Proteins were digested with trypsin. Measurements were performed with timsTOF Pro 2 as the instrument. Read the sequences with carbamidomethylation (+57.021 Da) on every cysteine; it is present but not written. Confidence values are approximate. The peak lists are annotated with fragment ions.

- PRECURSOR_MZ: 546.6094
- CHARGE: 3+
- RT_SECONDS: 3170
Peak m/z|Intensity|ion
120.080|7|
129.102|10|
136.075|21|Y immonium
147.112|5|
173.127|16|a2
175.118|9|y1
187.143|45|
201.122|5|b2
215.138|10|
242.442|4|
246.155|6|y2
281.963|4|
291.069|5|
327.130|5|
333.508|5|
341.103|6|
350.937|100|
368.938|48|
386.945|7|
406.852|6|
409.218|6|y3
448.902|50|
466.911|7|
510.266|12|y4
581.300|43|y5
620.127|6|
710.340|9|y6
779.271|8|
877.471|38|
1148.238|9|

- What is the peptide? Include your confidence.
  VTISDIANNEATYAR, probability 99%

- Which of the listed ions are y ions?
  y1, y2, y3, y4, y5 and y6.

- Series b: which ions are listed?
  b2.